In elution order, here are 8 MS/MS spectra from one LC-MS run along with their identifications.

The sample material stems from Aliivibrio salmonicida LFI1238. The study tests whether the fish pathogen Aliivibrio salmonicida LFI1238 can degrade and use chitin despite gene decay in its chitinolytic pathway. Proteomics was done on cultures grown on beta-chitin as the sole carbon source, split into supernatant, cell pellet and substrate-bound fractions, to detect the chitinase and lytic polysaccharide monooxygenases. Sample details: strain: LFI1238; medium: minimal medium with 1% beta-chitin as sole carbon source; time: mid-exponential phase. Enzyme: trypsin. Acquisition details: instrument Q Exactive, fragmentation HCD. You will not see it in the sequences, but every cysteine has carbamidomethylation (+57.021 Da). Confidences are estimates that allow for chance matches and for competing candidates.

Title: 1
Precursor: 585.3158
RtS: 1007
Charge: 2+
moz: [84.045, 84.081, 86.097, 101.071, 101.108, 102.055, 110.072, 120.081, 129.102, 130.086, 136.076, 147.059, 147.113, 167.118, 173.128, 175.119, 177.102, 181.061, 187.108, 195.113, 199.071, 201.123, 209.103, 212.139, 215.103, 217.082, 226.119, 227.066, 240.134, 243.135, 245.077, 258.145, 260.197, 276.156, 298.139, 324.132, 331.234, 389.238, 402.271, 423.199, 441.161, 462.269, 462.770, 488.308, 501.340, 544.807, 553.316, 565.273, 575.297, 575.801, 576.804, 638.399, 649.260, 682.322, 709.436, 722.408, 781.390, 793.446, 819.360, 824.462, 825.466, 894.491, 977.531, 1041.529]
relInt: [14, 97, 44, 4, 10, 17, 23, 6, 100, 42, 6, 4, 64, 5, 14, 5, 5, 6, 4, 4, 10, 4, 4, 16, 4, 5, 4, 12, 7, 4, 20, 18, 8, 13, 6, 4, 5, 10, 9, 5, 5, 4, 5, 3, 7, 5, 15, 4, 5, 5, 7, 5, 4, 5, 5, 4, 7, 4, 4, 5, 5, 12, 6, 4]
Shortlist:
1) KM(ox)TASFVLEK (99%)
Modifications: oxidation on M2
Share of listed intensity explained: 65%
Organism: Aliivibrio salmonicida
Observed mass: 1168.617 Da
Order taken from the database: M2-T3, S5-F6
What each peak is: 147.113 [y1], 276.156 [y2], 389.238 [y3], 488.308 [y4], 722.408 [y6], 793.446 [y7], 1041.529 [y9], 682.322 [b6], 781.390 [b7], 129.102 [y1-H2O], 130.086 [y1-NH3], 258.145 [y2-H2O], 977.531 [y9-CH4SO], 212.139 [b2-CH4SO], 101.108 [a1], 553.316 [precursor-CH4SO++], 576.804 [precursor-NH3++], 84.045 [imm(E-H2O)], 84.081 [imm(K-NH3)], 86.097 [imm(L/I)], 102.055 [imm(E)], 120.081 [imm(F)]

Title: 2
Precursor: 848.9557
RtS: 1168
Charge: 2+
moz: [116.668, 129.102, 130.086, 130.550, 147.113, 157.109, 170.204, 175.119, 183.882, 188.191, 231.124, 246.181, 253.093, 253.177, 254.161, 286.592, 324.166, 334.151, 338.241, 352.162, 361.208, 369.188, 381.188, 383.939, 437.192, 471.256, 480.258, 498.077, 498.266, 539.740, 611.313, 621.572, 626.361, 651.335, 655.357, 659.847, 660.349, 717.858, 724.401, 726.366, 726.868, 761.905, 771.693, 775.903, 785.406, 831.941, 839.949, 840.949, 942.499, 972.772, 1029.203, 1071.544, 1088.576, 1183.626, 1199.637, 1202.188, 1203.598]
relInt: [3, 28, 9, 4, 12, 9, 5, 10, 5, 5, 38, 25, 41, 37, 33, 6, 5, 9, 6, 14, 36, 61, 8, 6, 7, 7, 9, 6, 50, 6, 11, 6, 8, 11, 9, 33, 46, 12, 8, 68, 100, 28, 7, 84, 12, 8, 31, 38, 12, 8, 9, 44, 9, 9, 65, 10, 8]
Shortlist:
1) RPDLEIFAEKHDVK (99%)
Modifications: none
Share of listed intensity explained: 73%
Organism: Aliivibrio salmonicida
Observed mass: 1695.897 Da
Order taken from the database: R1-P2, L4-E5, F7-A8
What each peak is: 147.113 [y1], 246.181 [y2], 361.208 [y3], 498.266 [y4], 626.361 [y5], 254.161 [b2], 369.188 [b3], 611.313 [b5], 724.401 [b6], 942.499 [b8], 1071.544 [b9], 1199.637 [b10], 726.366 [b12++], 775.903 [b13++], 129.102 [y1-H2O], 130.086 [y1-NH3], 480.258 [y4-H2O], 761.905 [y13-H2O++], 352.162 [b3-NH3], 659.847 [b11-H2O++], 717.858 [b12-NH3++], 839.949 [precursor-H2O++], 253.093 [int. HD], 381.188 [int. KHD], 660.349 [b11-H2O++ isotope], 726.868 [b12++ isotope]

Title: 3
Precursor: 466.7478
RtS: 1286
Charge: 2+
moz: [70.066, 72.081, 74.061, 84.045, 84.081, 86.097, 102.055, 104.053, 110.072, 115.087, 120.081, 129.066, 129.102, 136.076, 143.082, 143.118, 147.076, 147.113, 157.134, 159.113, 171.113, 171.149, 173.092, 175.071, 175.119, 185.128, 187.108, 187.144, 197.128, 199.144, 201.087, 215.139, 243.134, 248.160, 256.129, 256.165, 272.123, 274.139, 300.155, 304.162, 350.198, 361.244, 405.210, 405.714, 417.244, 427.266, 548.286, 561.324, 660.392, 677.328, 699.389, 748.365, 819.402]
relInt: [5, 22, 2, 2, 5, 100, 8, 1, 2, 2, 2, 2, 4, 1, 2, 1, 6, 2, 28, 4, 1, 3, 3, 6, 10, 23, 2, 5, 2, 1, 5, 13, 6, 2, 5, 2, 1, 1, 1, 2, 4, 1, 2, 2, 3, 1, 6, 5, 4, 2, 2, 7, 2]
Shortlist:
1) LAAEMLER (99%)
Modifications: none
Share of listed intensity explained: 68%
Organism: Aliivibrio salmonicida
Observed mass: 931.481 Da
Order taken from the database: none
What each peak is: 175.119 [y1], 304.162 [y2], 417.244 [y3], 548.286 [y4], 677.328 [y5], 748.365 [y6], 819.402 [y7], 185.128 [b2], 256.165 [b3], 157.134 [a2], 115.087 [int. AA-CO], 143.082 [int. AA], 173.092 [int. AE-CO], 201.087 [int. AE], 215.139 [int. LE-CO], 243.134 [int. LE], 272.123 [int. AAE], 84.045 [imm(E-H2O)], 86.097 [imm(L/I)], 102.055 [imm(E)], 104.053 [imm(M)]
Another precursor seems to contribute: SSVVAELTK (2+), giving 147.113 [y1], 175.071 [b2], 248.160 [y2], 274.139 [b3], 361.244 [y3], 561.324 [y5], 660.392 [y6]

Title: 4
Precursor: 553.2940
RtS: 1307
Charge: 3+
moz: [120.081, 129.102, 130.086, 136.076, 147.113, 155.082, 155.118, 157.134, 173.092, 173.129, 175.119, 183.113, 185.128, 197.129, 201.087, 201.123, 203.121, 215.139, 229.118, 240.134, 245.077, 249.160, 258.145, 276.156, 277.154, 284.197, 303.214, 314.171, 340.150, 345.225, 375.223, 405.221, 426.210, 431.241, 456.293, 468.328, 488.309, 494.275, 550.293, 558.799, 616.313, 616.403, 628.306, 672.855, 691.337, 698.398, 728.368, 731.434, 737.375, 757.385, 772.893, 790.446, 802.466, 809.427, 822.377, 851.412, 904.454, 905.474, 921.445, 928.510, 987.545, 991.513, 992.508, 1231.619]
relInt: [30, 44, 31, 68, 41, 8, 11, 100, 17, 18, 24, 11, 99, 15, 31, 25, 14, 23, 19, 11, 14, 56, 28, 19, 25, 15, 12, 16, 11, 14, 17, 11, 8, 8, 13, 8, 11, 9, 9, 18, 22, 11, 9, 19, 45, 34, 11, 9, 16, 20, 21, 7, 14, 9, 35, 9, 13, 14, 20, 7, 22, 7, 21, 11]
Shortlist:
1) IAELDEGQADKIVEK (99%)
Modifications: none
Share of listed intensity explained: 51%
Organism: Aliivibrio salmonicida
Observed mass: 1656.860 Da
Order taken from the database: G7-Q8
What each peak is: 147.113 [y1], 276.156 [y2], 375.223 [y3], 488.309 [y4], 616.403 [y5], 731.434 [y6], 802.466 [y7], 987.545 [y9], 494.275 [y9++], 558.799 [y10++], 1231.619 [y11], 616.313 [y11++], 672.855 [y12++], 737.375 [y13++], 772.893 [y14++], 185.128 [b2], 314.171 [b3], 129.102 [y1-H2O], 130.086 [y1-NH3], 258.145 [y2-H2O], 728.368 [y13-H2O++], 157.134 [a2], 173.092 [int. AE-CO], 201.087 [int. AE], 201.123 [int. LD-CO], 229.118 [int. LD], 245.077 [int. DE]

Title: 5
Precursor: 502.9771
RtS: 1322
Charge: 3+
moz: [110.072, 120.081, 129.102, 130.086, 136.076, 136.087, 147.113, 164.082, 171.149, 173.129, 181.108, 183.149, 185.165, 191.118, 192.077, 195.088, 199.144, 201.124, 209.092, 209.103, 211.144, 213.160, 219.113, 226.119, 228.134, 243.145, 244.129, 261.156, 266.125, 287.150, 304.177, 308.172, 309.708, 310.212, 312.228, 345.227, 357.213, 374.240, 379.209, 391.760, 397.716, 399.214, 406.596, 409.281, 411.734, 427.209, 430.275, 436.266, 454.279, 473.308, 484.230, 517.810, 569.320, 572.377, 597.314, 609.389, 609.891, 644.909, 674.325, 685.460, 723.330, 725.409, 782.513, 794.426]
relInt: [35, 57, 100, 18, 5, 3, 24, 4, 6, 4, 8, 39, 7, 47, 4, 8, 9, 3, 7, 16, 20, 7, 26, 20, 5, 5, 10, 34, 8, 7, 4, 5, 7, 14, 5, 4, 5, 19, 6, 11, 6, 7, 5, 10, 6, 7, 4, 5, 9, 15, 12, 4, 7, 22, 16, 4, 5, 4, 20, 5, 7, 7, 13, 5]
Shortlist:
1) AFAHGLKPIVVINK (99%)
Modifications: none
Share of listed intensity explained: 86%
Organism: Aliivibrio salmonicida
Observed mass: 1505.909 Da
Order taken from the database: A1-F2
What each peak is: 147.113 [y1], 261.156 [y2], 374.240 [y3], 473.308 [y4], 572.377 [y5], 685.460 [y6], 782.513 [y7], 391.760 [y7++], 609.389 [y11++], 406.596 [y11+++], 644.909 [y12++], 430.275 [y12+++], 219.113 [b2], 427.209 [b4], 484.230 [b5], 597.314 [b6], 725.409 [b7], 411.734 [b8++], 517.810 [b10++], 129.102 [y1-H2O], 130.086 [y1-NH3], 243.145 [y2-H2O], 244.129 [y2-NH3], 357.213 [y3-NH3], 191.118 [a2], 399.214 [a4], 569.320 [a6], 171.149 [int. VV-CO], 181.108 [int. AH-CO], 183.149 [int. PI-CO], 185.165 [int. IV-CO], 195.088 [int. HG], 199.144 [int. VV], 209.103 [int. AH], 211.144 [int. PI], 213.160 [int. IV], 228.134 [int. IN], 266.125 [int. AHG], 308.172 [int. HGL], 310.212 [int. PIV], 312.228 [int. IVV], 379.209 [int. AHGL], 409.281 [int. PIVV], 436.266 [int. HGLK], 110.072 [imm(H)], 120.081 [imm(F)], 609.891 [y11++ isotope]

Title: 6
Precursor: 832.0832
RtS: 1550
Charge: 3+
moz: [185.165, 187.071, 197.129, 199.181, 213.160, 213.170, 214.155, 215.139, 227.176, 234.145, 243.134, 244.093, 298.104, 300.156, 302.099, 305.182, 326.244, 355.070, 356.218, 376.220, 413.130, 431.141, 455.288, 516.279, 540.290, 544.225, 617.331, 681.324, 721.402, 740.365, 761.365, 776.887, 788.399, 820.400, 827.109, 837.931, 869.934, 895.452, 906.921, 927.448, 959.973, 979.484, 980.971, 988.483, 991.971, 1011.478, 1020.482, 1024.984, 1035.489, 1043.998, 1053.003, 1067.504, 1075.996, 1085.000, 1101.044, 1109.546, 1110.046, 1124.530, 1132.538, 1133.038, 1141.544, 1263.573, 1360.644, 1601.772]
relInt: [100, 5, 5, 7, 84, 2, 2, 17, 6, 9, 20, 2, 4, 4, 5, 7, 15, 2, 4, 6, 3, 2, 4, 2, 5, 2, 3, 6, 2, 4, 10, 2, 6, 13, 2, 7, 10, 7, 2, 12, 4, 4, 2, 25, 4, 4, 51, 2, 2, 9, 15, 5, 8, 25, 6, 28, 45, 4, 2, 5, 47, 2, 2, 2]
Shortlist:
1) VILEGEDVSSELRKEETGM(ox)AASK (99%)
Modifications: oxidation on M19
Share of listed intensity explained: 90%
Organism: Aliivibrio salmonicida
Observed mass: 2493.228 Da
Order taken from the database: V1-I2, S10-R13, K14-E16, T17-M19, S22-K23
What each peak is: 234.145 [y2], 305.182 [y3], 376.220 [y4], 681.324 [y7], 1067.504 [y10], 776.887 [y14++], 820.400 [y15++], 869.934 [y16++], 927.448 [y17++], 991.971 [y18++], 1020.482 [y19++], 1085.000 [y20++], 1141.544 [y21++], 761.365 [y21+++], 213.160 [b2], 326.244 [b3], 455.288 [b4], 516.279 [y6-CH4SO], 788.399 [y15-CH4SO++], 837.931 [y16-CH4SO++], 895.452 [y17-CH4SO++], 959.973 [y18-CH4SO++], 988.483 [y19-CH4SO++], 1011.478 [y19-H2O++], 1053.003 [y20-CH4SO++], 1075.996 [y20-H2O++], 1109.546 [y21-CH4SO++], 1132.538 [y21-H2O++], 1133.038 [y21-NH3++], 185.165 [a2], 187.071 [int. EG], 199.181 [int. IL-CO], 215.139 [int. LE-CO], 227.176 [int. IL], 243.134 [int. LE], 300.156 [int. LEG], 302.099 [int. GED], 356.218 [int. ILE], 431.141 [int. EGED], 1110.046 [y21-CH4SO++ isotope]

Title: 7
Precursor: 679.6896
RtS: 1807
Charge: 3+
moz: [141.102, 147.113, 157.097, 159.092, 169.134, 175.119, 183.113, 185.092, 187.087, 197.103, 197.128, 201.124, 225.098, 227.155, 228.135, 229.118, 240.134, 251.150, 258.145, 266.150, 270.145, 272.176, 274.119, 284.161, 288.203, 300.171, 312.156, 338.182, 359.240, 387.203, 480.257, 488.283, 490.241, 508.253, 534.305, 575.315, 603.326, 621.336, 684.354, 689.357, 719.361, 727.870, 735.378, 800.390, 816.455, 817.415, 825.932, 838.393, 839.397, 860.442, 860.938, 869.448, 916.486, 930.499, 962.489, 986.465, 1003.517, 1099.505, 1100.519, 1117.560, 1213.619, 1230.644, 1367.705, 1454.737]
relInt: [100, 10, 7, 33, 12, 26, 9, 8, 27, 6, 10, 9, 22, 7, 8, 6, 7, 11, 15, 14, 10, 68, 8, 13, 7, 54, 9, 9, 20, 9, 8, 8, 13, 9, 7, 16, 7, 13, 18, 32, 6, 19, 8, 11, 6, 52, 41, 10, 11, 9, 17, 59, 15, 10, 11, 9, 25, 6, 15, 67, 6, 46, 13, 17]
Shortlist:
1) IWSPVSHLNSVQNSEALR (99%)
Modifications: none
Share of listed intensity explained: 72%
Organism: Aliivibrio salmonicida
Observed mass: 2036.047 Da
Order taken from the database: P4-V5
What each peak is: 175.119 [y1], 288.203 [y2], 359.240 [y3], 488.283 [y4], 575.315 [y5], 689.357 [y6], 817.415 [y7], 916.486 [y8], 1003.517 [y9], 1117.560 [y10], 1230.644 [y11], 1367.705 [y12], 684.354 [y12++], 1454.737 [y13], 727.870 [y13++], 825.932 [y15++], 869.448 [y16++], 962.489 [y17++], 300.171 [b2], 387.203 [b3], 800.390 [y7-NH3], 1213.619 [y11-NH3], 719.361 [y13-NH3++], 860.442 [y16-H2O++], 860.938 [y16-NH3++], 272.176 [a2], 157.097 [int. SP-CO], 169.134 [int. PV-CO], 185.092 [int. SP], 197.103 [int. SH-CO], 197.128 [int. PV], 225.098 [int. SH], 228.135 [int. LN], 251.150 [int. HL], 266.150 [int. SPV-H2O], 274.119 [int. WS], 284.161 [int. SPV], 338.182 [int. SHL], 534.305 [int. PVSHL], 159.092 [imm(W)]

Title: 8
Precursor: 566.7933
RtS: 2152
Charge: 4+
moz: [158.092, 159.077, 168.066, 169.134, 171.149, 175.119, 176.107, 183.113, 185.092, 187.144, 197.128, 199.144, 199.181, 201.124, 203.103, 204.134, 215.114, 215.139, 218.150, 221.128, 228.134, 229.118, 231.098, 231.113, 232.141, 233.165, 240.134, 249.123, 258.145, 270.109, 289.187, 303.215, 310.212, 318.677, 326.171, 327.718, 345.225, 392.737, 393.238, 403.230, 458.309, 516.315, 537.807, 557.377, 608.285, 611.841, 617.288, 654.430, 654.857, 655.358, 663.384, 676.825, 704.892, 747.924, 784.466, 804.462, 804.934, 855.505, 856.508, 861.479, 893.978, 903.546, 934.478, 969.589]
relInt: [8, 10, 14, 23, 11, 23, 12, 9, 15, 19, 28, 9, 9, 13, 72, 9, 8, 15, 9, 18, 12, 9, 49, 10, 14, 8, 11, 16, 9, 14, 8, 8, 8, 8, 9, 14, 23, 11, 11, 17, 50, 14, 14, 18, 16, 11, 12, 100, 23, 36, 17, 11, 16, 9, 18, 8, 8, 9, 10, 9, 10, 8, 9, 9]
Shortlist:
1) TEFTLNDRTHM(ox)TFPVLLGR (90%)
Modifications: oxidation on M11
Share of listed intensity explained: 54%
Organism: Aliivibrio salmonicida
Observed mass: 2263.144 Da
Order taken from the database: T1-E2, F3-F13
What each peak is: 175.119 [y1], 232.141 [y2], 345.225 [y3], 458.309 [y4], 557.377 [y5], 654.430 [y6], 327.718 [y6++], 231.098 [b2], 158.092 [y1-NH3], 215.114 [y2-NH3], 784.466 [y7-NH3], 392.737 [y7-NH3++], 203.103 [a2], 169.134 [int. PV-CO], 187.144 [int. TL-CO], 197.128 [int. PV], 215.139 [int. TL], 221.128 [int. FT-CO], 228.134 [int. LN], 231.113 [int. FT-H2O], 249.123 [int. FT], 310.212 [int. PVL], 393.238 [y7-NH3++ isotope]